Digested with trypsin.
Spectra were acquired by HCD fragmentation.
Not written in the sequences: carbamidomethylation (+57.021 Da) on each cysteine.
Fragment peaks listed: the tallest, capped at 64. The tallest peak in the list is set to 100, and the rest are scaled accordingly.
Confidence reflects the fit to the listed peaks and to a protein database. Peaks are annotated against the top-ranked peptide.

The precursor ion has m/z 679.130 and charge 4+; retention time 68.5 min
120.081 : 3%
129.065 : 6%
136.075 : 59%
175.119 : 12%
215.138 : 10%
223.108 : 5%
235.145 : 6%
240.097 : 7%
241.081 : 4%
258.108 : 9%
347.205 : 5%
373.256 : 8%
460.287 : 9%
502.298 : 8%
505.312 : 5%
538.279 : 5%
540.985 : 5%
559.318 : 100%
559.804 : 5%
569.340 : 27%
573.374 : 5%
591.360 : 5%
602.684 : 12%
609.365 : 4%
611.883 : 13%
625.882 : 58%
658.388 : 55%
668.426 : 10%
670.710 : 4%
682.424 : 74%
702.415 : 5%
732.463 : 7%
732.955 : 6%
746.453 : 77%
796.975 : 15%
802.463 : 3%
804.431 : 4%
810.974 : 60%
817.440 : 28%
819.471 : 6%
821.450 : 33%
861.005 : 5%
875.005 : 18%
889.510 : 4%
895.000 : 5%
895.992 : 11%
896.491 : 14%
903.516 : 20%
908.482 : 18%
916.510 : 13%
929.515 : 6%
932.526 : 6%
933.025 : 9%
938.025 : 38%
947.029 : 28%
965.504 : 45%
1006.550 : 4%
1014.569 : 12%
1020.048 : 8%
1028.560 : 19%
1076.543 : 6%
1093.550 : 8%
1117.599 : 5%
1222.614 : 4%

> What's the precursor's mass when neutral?
Computed: 2712.491 Da. Method: (m/z − 1.00728) × 4.

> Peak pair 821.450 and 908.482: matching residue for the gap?
The separation is 87.032, consistent with serine (S) at residue mass 87.032.

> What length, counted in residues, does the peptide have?
Residue count: 23.

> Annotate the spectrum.
Y immonium 136.075
y1 175.119
QE-H2O internal 240.097
QE internal 258.108
y3 373.256
y4 502.298
b8++ 505.312
y10-H2O++ 538.279
b13+++ 540.985
y5 559.318
b9++ 569.340
b15+++ 602.684
b10++ 625.882
y6 658.388
b11++ 682.424
b12++ 746.453
b13-NH3++ 802.463
y7-NH3 804.431
b13++ 810.974
y7 821.450
b14++ 875.005
b15-NH3++ 895.000
b15++ 903.516
y8 908.482
b16-H2O++ 938.025
b16++ 947.029
y9 965.504
b17-NH3++ 1020.048
b17++ 1028.560
y10-NH3 1076.543
y11 1222.614

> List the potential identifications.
{"VRLLREELQLLQEQGSYVGEVVR": "secure, 99%"}
Likely also present: ELPRIPPENAVDEILTAR, charge 3, m/z 678.37; its peaks: y3 347.205, y4 460.287, y5 573.374, y6 702.415, y7 817.440, y8 916.510, b10 1117.599